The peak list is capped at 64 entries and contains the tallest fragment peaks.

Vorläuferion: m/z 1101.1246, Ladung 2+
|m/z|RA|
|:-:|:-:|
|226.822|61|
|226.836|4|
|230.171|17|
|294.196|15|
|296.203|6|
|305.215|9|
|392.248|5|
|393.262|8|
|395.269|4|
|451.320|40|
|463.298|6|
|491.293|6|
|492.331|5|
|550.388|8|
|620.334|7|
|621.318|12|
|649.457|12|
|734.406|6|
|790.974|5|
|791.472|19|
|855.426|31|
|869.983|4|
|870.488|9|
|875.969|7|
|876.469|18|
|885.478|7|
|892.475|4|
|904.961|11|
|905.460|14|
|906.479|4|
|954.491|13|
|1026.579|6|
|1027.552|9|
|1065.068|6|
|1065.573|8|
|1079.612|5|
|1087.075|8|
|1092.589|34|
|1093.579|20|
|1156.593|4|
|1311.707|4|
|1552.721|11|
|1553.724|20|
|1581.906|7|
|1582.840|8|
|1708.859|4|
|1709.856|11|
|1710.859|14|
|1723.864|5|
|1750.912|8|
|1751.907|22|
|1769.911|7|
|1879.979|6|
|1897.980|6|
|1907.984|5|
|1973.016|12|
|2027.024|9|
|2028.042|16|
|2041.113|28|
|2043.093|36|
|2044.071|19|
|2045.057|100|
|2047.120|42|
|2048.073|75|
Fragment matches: 451.320 is y1 +K[TMTpro] | 1026.579 is y6 | 790.974 is y11(2+) | 392.248 is b1 +[TMTpro]-S | 621.318 is b3 +ND | 734.406 is b4 +I | 906.479 is b6 +TA | 1750.912 is b13 | 875.969 is b13(2+) | 305.215 is intact tag
Peptide matches:
  [TMTpro]-SNDITALRPYLSDK[TMTpro] (good)
Monoisotopic mass: 2200.2349 Da
Share of listed intensity explained: 11%
Backbone bonds with an ion: 6 of 13
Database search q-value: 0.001
Measured neutral mass: 2200.235 Da

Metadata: Proteins were cut into peptides with trypsin. Instrument of acquisition: Orbitrap Fusion Lumos.